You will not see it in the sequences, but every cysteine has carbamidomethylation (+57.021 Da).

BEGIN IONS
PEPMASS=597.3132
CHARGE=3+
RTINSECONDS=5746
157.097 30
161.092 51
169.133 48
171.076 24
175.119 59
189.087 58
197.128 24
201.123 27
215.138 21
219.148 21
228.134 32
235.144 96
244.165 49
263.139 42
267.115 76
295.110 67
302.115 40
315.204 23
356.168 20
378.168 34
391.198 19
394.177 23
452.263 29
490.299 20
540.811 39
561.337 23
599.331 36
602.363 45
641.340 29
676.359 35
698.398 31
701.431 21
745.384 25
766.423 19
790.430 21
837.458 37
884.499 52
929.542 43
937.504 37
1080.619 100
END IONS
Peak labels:
1080.619 y10
189.087 b2
884.499 y8
161.092 a2
244.165 y2
302.115 b3-H2O
540.811 y10^2
599.331 y5
698.398 y6
452.263 y4
171.076 b2-H2O
394.177 int. MYV
315.204 y3
391.198 int. YVQ
Candidate: STMYVQPVSVVFHAPK [99%]
Modifications: none; Molecular formula: C83H128N20O22S; Calculated mass: 1788.9233 Da; Explained intensity: 38%; Bond coverage: 8 of 15; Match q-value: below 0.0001; From protein: Acyltransferase, putative (SPO1979, Q5LRZ1); Precursor neutral mass: 1788.918 Da
Another precursor seems to contribute: YVDLVSGIAVR/2 at m/z 596.34, with y1 175.119, b2 263.139, b3 378.168, y6 602.363, y7 701.431, y9 929.542

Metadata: Species listed for the study: Alteromonas macleodii and Ruegeria pomeroyi DSS-3. Recorded for this sample: strain: DSS-3; material: cells; medium: acetate. Digestion: trypsin. The measurements were made on Orbitrap Fusion.